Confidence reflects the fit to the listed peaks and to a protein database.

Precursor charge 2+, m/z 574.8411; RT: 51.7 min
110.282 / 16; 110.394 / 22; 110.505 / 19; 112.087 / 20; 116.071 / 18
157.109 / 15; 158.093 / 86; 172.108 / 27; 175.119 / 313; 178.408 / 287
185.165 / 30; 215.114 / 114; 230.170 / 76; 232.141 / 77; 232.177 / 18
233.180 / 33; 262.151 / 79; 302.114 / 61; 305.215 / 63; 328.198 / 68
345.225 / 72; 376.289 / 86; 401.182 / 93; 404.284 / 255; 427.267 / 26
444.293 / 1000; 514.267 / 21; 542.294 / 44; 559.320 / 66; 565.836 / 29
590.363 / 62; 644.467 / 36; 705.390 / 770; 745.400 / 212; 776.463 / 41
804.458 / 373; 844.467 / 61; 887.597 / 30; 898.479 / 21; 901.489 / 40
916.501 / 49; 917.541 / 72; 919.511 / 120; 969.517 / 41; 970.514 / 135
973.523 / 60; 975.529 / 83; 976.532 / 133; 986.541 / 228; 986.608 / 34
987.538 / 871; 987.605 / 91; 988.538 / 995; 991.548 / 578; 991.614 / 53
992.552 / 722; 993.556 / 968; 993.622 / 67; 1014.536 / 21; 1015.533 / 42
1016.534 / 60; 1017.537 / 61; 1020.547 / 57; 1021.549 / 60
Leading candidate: [+304.2071]-VWDVIGR
Confidence: 0.99
Intensity explained: 38%
Bond coverage: 6 of 6
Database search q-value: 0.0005
Taxon: Homo sapiens
Order taken from the database: none
Fragment ions: 112.09 immonium R-NH3; 157.11 y1-H2O; 158.09 y1-NH3; 175.12 y1; 215.11 y2-NH3; 232.14 y2; 305.22 tag ion; 328.20 y3-NH3; 345.23 y3; 376.29 a1; 401.18 internal WDV; 404.28 b1; 427.27 y4-NH3; 444.29 y4; 514.27 internal WDVI; 542.29 y5-NH3; 559.32 y5; 565.84 parent-H2O++; 590.36 b2; 705.39 b3; 745.40 y6; 776.46 a4; 804.46 b4; 917.54 b5

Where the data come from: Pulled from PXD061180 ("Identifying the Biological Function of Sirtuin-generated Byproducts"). Sample origin: Homo sapiens. The sample: strain: HCT116; material: cell lysate; extract: soluble fraction after 48-58 °C heat gradient; multiplexed treatments: water control, O-acetyl-ADP-ribose, ADP-ribose, nicotinamide, NAD, AMP (1 mM each). The peptides result from digestion with trypsin. Peptides were fragmented with HCD and the spectra were recorded on Orbitrap Fusion Lumos.